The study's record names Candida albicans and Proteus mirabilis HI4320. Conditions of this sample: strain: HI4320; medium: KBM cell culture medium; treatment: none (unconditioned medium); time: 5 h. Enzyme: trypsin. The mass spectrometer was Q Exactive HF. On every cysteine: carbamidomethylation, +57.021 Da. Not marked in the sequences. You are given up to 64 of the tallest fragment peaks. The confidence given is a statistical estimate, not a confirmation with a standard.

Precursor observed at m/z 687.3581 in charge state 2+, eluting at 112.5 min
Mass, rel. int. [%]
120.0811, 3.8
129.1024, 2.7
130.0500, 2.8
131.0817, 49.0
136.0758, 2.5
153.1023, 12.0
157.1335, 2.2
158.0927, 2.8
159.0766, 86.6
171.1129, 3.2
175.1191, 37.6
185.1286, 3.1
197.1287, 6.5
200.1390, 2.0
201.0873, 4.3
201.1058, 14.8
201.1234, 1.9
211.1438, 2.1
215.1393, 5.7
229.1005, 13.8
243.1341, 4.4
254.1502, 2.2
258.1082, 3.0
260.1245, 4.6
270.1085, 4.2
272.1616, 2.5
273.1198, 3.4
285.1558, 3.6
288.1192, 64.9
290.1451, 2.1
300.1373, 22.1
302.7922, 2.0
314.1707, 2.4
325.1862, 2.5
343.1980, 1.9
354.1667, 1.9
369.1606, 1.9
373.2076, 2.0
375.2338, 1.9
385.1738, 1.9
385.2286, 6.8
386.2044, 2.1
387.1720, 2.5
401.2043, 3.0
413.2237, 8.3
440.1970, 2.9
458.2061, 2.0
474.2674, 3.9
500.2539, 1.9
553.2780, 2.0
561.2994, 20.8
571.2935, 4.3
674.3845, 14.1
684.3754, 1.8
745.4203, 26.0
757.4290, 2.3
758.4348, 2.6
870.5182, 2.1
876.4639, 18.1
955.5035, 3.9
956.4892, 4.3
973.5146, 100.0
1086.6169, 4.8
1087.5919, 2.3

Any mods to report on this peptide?
Nope.

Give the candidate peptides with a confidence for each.
SAELPMAISAIDR
Confidence in the match: almost certain, 99%

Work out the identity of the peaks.
175.1191 (y1), 290.1451 (y2), 474.2674 (y4), 561.2994 (y5), 674.3845 (y6), 745.4203 (y7), 876.4639 (y8), 973.5146 (y9), 159.0766 (b2), 288.1192 (b3), 401.2043 (b4), 158.0927 (y1-NH3), 273.1198 (y2-NH3), 386.2044 (y3-NH3), 955.5035 (y9-H2O), 956.4892 (y9-NH3), 270.1085 (b3-H2O), 131.0817 (a2), 260.1245 (a3), 373.2076 (a4), 157.1335 (int(AI-CO)), 185.1286 (int(AI)), 201.0873 (int(AE)), 201.1058 (int(PM-CO)), 201.1234 (int(IS)), 211.1438 (int(LP)), 215.1393 (int(EL-CO)), 229.1005 (int(PM)), 243.1341 (int(EL)), 254.1502 (int(AIS-H2O)), 272.1616 (int(AIS)), 300.1373 (int(PMA)), 314.1707 (int(AEL)), 343.1980 (int(AISA)), 413.2237 (int(LPMA)), 500.2539 (int(PMAIS)), 571.2935 (int(PMAISA))

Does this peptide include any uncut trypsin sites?
Missed cleavages: none.

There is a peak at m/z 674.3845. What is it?
The ion y6 gives the peak at m/z 674.3845; it corresponds to the last 6 residues (ISAIDR), charge 1+.

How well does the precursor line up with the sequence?
With a calculated m/z of 687.3583, the error comes to -0.3 ppm.

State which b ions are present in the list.
b2, b3 and b4.